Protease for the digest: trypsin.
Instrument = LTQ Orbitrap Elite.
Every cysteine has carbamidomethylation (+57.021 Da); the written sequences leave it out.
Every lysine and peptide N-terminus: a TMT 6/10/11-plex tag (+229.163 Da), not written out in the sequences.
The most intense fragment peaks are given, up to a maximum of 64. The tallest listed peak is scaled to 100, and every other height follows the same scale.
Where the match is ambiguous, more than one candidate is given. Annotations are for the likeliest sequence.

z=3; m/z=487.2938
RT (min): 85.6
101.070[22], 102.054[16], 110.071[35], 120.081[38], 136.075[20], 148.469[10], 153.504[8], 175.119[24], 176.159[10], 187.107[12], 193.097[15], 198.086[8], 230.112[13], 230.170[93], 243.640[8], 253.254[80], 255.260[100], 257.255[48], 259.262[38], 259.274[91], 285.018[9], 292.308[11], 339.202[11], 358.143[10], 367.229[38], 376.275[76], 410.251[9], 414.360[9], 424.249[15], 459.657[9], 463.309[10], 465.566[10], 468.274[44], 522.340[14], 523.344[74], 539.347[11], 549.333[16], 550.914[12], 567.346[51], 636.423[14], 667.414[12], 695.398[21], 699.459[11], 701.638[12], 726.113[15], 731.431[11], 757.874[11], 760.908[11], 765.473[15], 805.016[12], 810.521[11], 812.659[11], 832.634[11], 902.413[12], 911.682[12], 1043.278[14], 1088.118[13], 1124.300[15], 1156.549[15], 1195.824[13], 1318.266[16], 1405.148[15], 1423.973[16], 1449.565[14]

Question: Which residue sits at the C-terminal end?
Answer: Residue: lysine (K).

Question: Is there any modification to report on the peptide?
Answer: None to report.

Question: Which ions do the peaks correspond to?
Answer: y1 +K at 376.275; y2 +F at 523.344; y3 +I at 636.423; y4 +E at 765.473; b1 +H at 367.229; b2 +T at 468.274; b3 +V at 567.346; b4 +Q at 695.398; b3-H2O at 549.333; b4-H2O^2 at 339.202; a3 at 539.347; imm(Q) at 101.070; imm(E) at 102.054; imm(H) at 110.071; imm(F) at 120.081; tag ion at 230.170

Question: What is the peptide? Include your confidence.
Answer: HTVQEIFK
ID confidence: firm